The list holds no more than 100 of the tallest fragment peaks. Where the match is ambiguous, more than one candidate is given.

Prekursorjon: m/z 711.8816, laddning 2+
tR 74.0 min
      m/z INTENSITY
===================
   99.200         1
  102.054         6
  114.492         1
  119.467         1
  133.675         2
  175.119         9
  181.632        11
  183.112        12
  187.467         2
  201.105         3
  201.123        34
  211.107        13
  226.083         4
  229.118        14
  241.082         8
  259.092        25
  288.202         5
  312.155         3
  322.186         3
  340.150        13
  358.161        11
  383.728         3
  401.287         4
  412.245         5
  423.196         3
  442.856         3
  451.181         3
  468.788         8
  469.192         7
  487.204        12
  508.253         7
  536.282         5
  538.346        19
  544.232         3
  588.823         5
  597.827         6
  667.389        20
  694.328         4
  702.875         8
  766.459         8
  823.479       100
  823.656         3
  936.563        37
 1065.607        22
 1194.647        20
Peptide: EVEEIGVEHLLR
Confidence: 99%
Formula: C62H103N17O21
Explained intensity: 86%
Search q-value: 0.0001
Neutral mass: 1421.749 Da
Residues whose order the peaks leave open: E1-V2
Labelled peaks:
823.479 → y7
936.563 → y8
201.123 → a2
259.092 → int(EE)
1065.607 → y9
667.389 → y5
1194.647 → y10
538.346 → y4
229.118 → b2
211.107 → b2-H2O
340.150 → b3-H2O
487.204 → b4
358.161 → b3
175.119 → y1
468.788 → y8^2
766.459 → y6
702.875 → precursor-H2O^2
241.082 → int(EE-H2O)
469.192 → b4-H2O
102.054 → a1
597.827 → y10^2
588.823 → y10-H2O^2
412.245 → y7^2
288.202 → y2
401.287 → y3
423.196 → int(GVEH)
383.728 → y6^2

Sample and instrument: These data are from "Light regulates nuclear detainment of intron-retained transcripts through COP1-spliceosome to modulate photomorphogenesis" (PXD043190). Source organism: Arabidopsis thaliana. The sample: genotype: DCS1 overexpression (YFP tag); treatment: immunoprecipitation bait DCS1 (YFP tag). Proteolysis: trypsin. Spectra were acquired by HCD fragmentation; the instrument was Orbitrap Fusion.